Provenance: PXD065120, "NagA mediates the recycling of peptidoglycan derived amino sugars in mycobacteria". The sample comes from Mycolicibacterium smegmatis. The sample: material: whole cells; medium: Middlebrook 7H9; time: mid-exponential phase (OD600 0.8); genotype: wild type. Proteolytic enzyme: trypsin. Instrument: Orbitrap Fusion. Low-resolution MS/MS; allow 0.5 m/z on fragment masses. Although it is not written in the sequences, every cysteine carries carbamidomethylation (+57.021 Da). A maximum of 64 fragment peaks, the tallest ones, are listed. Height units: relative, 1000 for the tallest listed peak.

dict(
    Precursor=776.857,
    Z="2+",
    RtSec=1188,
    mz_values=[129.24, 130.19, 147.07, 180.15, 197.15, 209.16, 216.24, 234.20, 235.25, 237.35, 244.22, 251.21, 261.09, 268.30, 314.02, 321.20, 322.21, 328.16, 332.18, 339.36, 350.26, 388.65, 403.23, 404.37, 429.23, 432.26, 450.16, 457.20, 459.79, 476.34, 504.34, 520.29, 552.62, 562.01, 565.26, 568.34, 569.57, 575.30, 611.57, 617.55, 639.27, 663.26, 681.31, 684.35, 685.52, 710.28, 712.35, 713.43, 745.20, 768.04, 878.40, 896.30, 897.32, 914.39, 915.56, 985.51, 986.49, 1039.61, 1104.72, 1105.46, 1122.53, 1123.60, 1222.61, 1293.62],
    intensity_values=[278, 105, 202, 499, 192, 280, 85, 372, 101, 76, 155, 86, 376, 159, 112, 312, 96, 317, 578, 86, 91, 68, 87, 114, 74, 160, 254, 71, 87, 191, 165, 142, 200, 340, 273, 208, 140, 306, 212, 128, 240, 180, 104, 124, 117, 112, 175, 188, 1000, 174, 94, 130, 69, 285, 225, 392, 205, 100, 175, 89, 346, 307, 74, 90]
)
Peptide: LM[Oxidation]AVHAHPDDESSK
Match confidence: 99%
Also possible: n/a
Molecular formula: C64H101N19O24S
Calculated monoisotopic mass: 1551.6988 Da
Intensity explained: 44%
Cleavages seen: 10 of 13
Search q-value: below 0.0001
Source protein: Mycothiol S-conjugate amidase (mca, A0R2W9)
Location: 6-19
Measured neutral mass: 1551.699 Da
Residues whose order the peaks leave open: L1-M2, H7-D9
Fragment matches: 147.07 y1 | 234.20 y2 | 321.20 y3 | 450.16 y4 | 565.26 y5 | 914.39 y8 | 985.51 y9 | 1122.53 y10 | 562.01 y10++ | 611.57 y11++ | 261.09 b2 | 332.18 b3 | 568.34 b5 | 639.27 b6 | 432.26 y4-H2O | 663.26 y6-NH3 | 1105.46 y10-NH3 | 403.23 a4 | 768.04 p-H2O++ | 986.49 y9 isotope | 1123.60 y10 isotope